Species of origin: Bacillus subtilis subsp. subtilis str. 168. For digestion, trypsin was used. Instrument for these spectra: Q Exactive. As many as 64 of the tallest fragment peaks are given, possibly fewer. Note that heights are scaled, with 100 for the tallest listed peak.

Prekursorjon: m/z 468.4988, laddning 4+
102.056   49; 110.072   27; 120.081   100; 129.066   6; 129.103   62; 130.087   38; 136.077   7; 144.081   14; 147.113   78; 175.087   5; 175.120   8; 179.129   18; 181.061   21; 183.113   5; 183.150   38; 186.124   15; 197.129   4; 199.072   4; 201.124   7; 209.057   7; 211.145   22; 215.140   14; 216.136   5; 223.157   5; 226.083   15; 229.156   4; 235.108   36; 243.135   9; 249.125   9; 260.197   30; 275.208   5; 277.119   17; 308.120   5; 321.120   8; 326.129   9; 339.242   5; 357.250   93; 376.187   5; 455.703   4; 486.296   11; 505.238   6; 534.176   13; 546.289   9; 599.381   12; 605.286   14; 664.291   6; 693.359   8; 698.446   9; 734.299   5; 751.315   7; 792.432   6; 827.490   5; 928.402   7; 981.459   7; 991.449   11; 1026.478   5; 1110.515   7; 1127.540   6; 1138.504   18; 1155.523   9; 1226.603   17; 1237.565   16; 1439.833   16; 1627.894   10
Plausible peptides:
- ENGMHISKFEVLEPLK, probability 99%
PTMs: none; Chemical formula: C84H135N21O25S; Theoretical neutral mass: 1869.9659 Da; Precursor mass error: +0.1 ppm; Matched intensity: 71%; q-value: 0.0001; Observed mass: 1869.966 Da; Order not shown by the fragments: E1-N2, G3-M4, H5-F9
Matched peaks:
mz,ion
102.056,a1+
110.072,imm. H
120.081,imm. F
129.103,y1-H2O+
130.087,y1-NH3+
147.113,y1+
179.129,y3++
183.113,internal IS-H2O
183.150,internal PL-CO
201.124,internal IS
211.145,internal PL
215.140,internal LE-CO
216.136,internal SK
226.083,b2-H2O+
243.135,internal LE
249.125,internal FE-CO
260.197,y2+
277.119,internal FE
326.129,internal GMH
339.242,y3-H2O+
357.250,y3+
376.187,internal FEV
486.296,y4+
599.381,y5+
664.291,b6-H2O+
698.446,y6+
751.315,b7-H2O+
827.490,y7+
1026.478,b9-H2O+
1155.523,b10-H2O+
1439.833,y12+
1627.894,y14+